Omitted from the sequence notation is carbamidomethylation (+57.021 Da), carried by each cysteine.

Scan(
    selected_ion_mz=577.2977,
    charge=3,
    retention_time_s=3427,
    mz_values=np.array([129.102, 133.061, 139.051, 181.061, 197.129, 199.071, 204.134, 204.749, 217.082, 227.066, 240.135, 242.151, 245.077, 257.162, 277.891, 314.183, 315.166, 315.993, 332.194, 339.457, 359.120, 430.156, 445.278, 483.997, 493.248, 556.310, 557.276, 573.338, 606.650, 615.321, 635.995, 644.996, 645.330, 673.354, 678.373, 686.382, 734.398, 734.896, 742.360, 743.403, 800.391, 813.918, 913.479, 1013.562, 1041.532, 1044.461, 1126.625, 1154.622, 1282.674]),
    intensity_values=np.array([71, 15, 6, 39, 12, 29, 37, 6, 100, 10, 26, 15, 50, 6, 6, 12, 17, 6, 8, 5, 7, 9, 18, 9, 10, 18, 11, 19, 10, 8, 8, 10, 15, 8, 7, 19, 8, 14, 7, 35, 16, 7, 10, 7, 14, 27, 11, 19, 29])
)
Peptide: DENAERLSEIQLQKG 99%
PTMs: none
Formula: C71H120N22O28
Theoretical neutral mass: 1728.8642 Da
Mass error: +4.1 ppm
Share of listed intensity explained: 50%
Bonds covered: 8 of 14
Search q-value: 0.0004
Observed mass: 1728.871 Da
Peak identities: 204.13 -> y2+, 217.08 -> a2+, 227.07 -> b2-H2O+, 242.15 -> internal IQ, 245.08 -> b2+, 257.16 -> internal QK, 314.18 -> y3-H2O+, 315.17 -> y3-NH3+, 332.19 -> y3+, 359.12 -> b3+, 430.16 -> b4+, 445.28 -> y4+, 556.31 -> y5-NH3+, 573.34 -> y5+, 686.38 -> y12++, 734.40 -> y13-H2O++, 734.90 -> y13-NH3++, 743.40 -> y13++, 1044.46 -> b9+

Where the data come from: The peptides come from proteins digested with Asp-N. Which instrument and fragmentation? Orbitrap Exploris 480 and HCD.